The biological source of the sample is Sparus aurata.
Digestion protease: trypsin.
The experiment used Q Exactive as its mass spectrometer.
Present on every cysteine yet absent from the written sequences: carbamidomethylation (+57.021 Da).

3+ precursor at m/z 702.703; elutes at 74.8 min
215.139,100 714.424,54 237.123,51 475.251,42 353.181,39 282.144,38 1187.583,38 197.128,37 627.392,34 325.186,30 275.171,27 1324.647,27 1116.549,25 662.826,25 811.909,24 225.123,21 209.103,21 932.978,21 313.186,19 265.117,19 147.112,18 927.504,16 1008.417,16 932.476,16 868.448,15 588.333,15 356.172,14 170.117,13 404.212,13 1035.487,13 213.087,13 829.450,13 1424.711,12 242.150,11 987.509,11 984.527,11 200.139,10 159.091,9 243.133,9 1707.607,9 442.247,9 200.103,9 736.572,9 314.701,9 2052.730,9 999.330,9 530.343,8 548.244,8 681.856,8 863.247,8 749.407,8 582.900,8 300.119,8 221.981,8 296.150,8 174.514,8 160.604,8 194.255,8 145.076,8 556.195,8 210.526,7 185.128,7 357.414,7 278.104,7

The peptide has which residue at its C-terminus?
Lysine, i.e. K.

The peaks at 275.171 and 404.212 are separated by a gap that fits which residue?
Gap of 129.041 observed, consistent with residue mass 129.043 for glutamate (E).

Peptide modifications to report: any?
No reportable modification.

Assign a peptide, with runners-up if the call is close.
EIGAIAQVHAENGDLIAEGAK
Match confidence: good, 90%

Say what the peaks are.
[(147.112, "y1"), (275.171, "y3"), (404.212, "y4"), (475.251, "y5"), (588.333, "y6"), (987.509, "y10"), (1116.549, "y11"), (1187.583, "y12"), (1324.647, "y13"), (662.826, "y13++"), (811.909, "y16++"), (868.448, "y17++"), (932.476, "y19++"), (243.133, "b2"), (200.139, "y2-H2O"), (225.123, "b2-H2O"), (282.144, "b3-H2O"), (353.181, "b4-H2O"), (215.139, "a2"), (185.128, "internal-AI"), (200.103, "internal-AQ"), (209.103, "internal-HA"), (242.150, "internal-IGA"), (313.186, "internal-IAQ"), (932.978, "y19++ M+1")]
Likely also present: TYFAHWSDLGPDSPQVRK/3 at m/z 702.01, with b2 265.117, y4 530.343, y5 627.392, y6 714.424, y7 829.450, b8 1008.417